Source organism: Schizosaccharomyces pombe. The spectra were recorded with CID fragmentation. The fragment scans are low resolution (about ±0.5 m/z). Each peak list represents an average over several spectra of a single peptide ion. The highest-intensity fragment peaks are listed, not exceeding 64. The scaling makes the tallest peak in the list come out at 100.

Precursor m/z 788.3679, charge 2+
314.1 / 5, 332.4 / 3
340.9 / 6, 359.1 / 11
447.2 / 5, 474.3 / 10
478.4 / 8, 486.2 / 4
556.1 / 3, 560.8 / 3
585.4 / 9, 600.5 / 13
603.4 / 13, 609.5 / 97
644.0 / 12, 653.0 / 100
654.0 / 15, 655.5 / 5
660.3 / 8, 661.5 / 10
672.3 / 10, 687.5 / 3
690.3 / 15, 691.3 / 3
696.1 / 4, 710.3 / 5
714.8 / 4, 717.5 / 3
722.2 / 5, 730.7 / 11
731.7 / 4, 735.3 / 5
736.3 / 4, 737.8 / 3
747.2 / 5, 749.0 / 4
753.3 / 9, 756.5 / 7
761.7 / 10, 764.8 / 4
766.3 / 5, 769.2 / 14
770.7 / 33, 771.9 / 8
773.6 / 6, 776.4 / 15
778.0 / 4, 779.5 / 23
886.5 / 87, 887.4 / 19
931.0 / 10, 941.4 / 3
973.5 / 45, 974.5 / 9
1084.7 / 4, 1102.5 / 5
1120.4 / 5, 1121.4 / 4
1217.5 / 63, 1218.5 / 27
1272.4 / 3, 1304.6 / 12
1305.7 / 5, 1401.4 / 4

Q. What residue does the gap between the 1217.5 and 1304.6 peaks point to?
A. The separation is 87.1, consistent with serine (S) at residue mass 87.0.

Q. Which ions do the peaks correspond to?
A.
m/z 474.3: y4
m/z 660.3: y6 +GE
m/z 886.5: y8 +PE
m/z 973.5: y9 +S
m/z 560.8: y10^2 +F
m/z 1217.5: y11 +P
m/z 609.5: y11^2
m/z 1304.6: y12 +S
m/z 653.0: y12^2
m/z 359.1: b4
m/z 690.3: b7 +PFS
m/z 1102.5: b11
m/z 600.5: y11-18^2
m/z 644.0: y12-18^2
m/z 672.3: b7-18
m/z 585.4: b6-18 or y5-18
m/z 603.4: y5 or b6
m/z 779.5: precursor-18^2
m/z 691.3: b7+i
m/z 887.4: y8+i
m/z 974.5: y9+i
m/z 1218.5: y11+i
m/z 1305.7: y12+i

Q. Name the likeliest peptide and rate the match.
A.
- DGVSPFSPEGEGLER (confidence 99%)

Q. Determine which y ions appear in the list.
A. y4, y6, y8, y9, y10, y11 and y12.

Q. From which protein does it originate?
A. U4/U6.U5 tri-snRNP-associated protein 3-like protein C162.01c (SPCC162.01c, O74418), residues 115 to 129.